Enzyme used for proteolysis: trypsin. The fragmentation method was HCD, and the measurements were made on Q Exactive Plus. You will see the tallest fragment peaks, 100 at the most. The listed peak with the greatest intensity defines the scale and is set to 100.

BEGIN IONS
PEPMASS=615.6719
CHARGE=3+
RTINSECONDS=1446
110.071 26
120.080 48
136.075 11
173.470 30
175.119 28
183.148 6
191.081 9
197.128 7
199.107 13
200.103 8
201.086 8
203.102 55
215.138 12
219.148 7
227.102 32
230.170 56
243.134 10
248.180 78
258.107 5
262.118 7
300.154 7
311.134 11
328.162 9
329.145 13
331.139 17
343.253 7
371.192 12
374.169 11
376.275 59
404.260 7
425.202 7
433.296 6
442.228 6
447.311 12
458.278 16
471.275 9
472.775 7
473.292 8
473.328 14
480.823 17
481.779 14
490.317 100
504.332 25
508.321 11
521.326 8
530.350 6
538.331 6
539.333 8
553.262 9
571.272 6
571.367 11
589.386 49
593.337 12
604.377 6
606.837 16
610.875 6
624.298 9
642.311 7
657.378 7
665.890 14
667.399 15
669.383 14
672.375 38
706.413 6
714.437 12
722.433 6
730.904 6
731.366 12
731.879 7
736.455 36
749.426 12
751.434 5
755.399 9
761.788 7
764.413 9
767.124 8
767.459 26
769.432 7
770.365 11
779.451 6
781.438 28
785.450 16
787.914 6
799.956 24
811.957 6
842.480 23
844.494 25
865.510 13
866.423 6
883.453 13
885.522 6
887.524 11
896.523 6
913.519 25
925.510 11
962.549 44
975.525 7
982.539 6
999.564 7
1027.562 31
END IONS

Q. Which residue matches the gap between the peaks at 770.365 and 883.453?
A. Spacing 113.088 -> leucine or isoleucine (L/I), residue mass 113.084.

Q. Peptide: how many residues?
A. A total of 14 residues.

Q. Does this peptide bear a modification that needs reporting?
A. Yes, it has a TMT 6/10/11-plex tag on K14.

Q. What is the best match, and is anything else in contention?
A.
* ELAEQAQLPEFVNK(+229.16) (confidence 0.90)

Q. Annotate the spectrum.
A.
* 120.08 = imm. F
* 215.14 = a2
* 230.17 = intact tag
* 243.13 = b2
* 311.13 = int(AEQ-H2O)
* 328.16 = int(QAQ)
* 329.15 = int(AEQ)
* 374.17 = int(PEF)
* 376.28 = y1
* 425.20 = b4-H2O
* 442.23 = int(LAEQ)
* 472.78 = y6-H2O^2
* 473.29 = y2-NH3
* 481.78 = y6^2
* 490.32 = y2
* 553.26 = b5-H2O
* 571.27 = b5
* 589.39 = y3
* 624.30 = b6-H2O
* 642.31 = b6
* 736.46 = y4
* 770.37 = b7
* 866.42 = b8-NH3
* 883.45 = b8
* 962.55 = y6

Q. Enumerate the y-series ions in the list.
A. y1, y2, y3, y4 and y6.